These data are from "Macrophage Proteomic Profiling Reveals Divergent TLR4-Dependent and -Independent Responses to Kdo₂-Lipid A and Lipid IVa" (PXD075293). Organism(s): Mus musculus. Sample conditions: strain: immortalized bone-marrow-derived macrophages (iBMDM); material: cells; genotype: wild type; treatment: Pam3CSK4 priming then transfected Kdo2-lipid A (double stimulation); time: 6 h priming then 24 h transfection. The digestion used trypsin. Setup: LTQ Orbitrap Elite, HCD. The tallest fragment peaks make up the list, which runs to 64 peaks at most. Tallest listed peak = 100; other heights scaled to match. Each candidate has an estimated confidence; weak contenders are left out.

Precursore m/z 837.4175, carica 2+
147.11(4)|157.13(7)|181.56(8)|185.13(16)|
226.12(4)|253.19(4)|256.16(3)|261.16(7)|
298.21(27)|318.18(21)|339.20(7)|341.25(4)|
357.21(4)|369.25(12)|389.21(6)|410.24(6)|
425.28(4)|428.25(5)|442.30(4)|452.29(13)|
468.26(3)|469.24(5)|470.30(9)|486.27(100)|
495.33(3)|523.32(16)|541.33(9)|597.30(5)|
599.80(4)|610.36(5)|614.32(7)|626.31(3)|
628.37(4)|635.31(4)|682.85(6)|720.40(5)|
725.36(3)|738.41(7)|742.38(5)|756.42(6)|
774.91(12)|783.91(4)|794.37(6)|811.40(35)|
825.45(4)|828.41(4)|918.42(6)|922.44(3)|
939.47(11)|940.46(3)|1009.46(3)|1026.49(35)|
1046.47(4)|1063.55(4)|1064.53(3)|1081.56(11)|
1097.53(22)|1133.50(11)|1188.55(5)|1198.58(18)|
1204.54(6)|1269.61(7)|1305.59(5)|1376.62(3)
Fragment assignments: none made
Ranked matches: unknown
Measured neutral mass: 1672.820 Da